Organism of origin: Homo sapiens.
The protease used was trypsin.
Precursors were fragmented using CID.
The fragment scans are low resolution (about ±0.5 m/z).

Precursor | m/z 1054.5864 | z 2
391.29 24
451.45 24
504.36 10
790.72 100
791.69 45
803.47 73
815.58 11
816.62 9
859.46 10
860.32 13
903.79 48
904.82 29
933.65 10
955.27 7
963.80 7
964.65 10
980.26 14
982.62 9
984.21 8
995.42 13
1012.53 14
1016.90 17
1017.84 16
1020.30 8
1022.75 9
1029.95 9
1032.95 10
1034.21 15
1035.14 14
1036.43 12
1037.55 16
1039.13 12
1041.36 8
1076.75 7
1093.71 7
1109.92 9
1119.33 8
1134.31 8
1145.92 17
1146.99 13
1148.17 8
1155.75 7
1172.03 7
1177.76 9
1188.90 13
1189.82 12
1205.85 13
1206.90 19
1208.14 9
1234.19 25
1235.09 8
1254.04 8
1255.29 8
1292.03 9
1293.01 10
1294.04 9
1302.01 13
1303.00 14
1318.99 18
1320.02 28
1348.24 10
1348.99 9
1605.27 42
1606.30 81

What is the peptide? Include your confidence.
NEFIPTNFEILPLEK[+304.2071] (99%)

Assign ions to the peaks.
y4 790.72
y5 903.79
y4 iso1 791.69
y11 1605.27
y5 iso1 904.82
y1 451.45
b3 391.29
b11 1318.99
y6 1016.90
y7 1145.92
b10 1205.85
y7 iso1 1146.99
b4 504.36
y8 1293.01
y8 iso1 1294.04
b8 963.80

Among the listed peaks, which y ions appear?
y1, y4, y5, y6, y7, y8 and y11.

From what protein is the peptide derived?
Insulin-degrading enzyme (IDE, P14735), residues 528 to 542.

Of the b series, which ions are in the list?
b3, b4, b8, b10 and b11.

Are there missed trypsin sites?
Zero missed sites.